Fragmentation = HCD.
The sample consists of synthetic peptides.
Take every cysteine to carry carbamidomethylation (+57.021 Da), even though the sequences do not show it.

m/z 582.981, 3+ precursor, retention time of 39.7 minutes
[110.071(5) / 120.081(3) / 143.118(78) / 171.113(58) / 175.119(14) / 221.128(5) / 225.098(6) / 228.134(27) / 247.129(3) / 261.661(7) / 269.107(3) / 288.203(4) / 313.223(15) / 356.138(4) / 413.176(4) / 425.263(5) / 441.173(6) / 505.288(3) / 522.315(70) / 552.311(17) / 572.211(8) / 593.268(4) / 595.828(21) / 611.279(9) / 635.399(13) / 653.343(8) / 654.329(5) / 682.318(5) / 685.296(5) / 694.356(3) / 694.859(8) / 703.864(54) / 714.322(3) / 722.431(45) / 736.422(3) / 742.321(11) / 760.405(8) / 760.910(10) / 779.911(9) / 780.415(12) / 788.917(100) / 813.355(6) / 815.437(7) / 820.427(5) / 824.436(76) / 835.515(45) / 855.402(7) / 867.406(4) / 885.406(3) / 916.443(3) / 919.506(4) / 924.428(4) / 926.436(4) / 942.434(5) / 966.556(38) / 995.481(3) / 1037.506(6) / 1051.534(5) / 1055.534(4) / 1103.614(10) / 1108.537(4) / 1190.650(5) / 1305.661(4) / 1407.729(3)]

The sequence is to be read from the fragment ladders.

The 3+ precursor ion, m/z 582.981, has neutral mass 1745.921 Da.

Stepping through the y ions from the C-terminus, beginning from water plus a proton (19.018):
y1 175.119: +156.101 = R
y2 288.203: +113.084 = L/I
y3 425.263: +137.060 = H
y4 522.315: +97.052 = P
y5 635.399: +113.084 = L/I
y6 722.431: +87.032 = S
y7 835.515: +113.084 = L/I
y8 966.556: +131.041 = M
y9 1103.614: +137.058 = H
y10 1190.650: +87.036 = S
y11 1305.661: +115.011 = D
Between the last y ion and the whole peptide (MH+): 441.27 = an unresolved gap

b ions: N-terminus first, starting mass one proton (1.007):
b2 171.113: +170.106 = a gap (could be A + V, or G + L/I, in either order)
b3 228.134: +57.021 = G

Across the two ladders, b 228.134 to the complement of y 1305.661: 214.14 = a gap (could be L/I + T, in either order)

These steps get as far as {170.106}G{214.14}DSHMLSLPHLR, leaving the gaps open. I and L are not distinguished.

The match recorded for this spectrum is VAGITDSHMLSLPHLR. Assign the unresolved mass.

VA accounts for the 170.106 gap (calc. 170.106).
IT accounts for the 214.14 gap (calc. 214.132).
The whole peptide comes to 1745.925 Da, against 1745.921 measured.

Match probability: 0.99
Matched peaks: [(175.119, "y1"), (288.203, "y2"), (425.263, "y3"), (522.315, "y4"), (261.661, "y4 2+"), (635.399, "y5"), (722.431, "y6"), (835.515, "y7"), (966.556, "y8"), (1103.614, "y9"), (552.311, "y9 2+"), (1190.650, "y10"), (595.828, "y10 2+"), (1305.661, "y11"), (653.343, "y11 2+"), (703.864, "y12 2+"), (760.405, "y13 2+"), (788.917, "y14 2+"), (824.436, "y15 2+"), (171.113, "b2"), (228.134, "b3"), (505.288, "y4-NH3"), (694.859, "y12-H2O 2+"), (779.911, "y14-H2O 2+"), (815.437, "y15-H2O 2+"), (143.118, "a2"), (225.098, "int. SH"), (269.107, "int. HM"), (356.138, "int. SHM"), (441.173, "int. TDSH"), (110.071, "imm H"), (760.910, "y13 2+ isotope"), (780.415, "y14-H2O 2+ isotope")]